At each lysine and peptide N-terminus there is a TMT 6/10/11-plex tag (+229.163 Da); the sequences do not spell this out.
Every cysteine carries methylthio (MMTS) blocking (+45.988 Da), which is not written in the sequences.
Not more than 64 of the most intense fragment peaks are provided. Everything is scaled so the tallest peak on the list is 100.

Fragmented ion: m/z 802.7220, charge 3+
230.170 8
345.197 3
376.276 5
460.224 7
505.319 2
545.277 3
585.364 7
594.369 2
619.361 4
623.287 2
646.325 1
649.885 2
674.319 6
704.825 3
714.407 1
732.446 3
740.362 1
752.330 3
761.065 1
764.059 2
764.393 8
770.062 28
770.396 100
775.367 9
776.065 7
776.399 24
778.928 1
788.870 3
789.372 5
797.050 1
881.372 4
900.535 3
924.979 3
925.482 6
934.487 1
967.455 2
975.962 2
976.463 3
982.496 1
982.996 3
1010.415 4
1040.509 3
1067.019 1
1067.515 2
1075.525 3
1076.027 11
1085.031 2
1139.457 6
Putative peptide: DDYEEEEIRVS[+79.9663]INEK
Certainty: very high
Alternative assignments: none
PTMs: phosphorylation on S11
Elemental formula: C94[13C]8H163N22[15N]2O40P
Share of listed intensity explained: 38%
Bond coverage: 12 of 14
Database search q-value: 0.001
Cleavage: one end was not made by the enzyme
Order not fixed by the main ion series: I8-R9, V10-S11
Identified fragments:
cleaved tag 230.170
b1 345.197
y1 376.276
b2 460.224
y2 505.319
y8-H3PO4^2 585.364
y3 619.361
b3 623.287
y9-H3PO4^2 649.885
b9^2 704.825
y10-H3PO4^2 714.407
y4 732.446
b4 752.330
parent-H3PO4^3 770.062
y11-H3PO4^2 778.928
b11-H3PO4^2 788.870
b11-H3PO4^2 iso1 789.372
parent-NH3^3 797.050
b5 881.372
y6-H3PO4 900.535
y13-H3PO4^2 924.979
y13-H3PO4^2 iso1 925.482
y14-H3PO4^2 982.496
y14-H3PO4^2 iso1 982.996
b6 1010.415
b7 1139.457

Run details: The biological material was derived from Mus musculus. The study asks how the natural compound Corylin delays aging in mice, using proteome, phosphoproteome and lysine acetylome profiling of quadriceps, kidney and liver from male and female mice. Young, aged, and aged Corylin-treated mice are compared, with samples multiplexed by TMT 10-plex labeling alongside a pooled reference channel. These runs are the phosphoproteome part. Enzyme: trypsin. Tandem mass spectra were obtained on Orbitrap Fusion Lumos.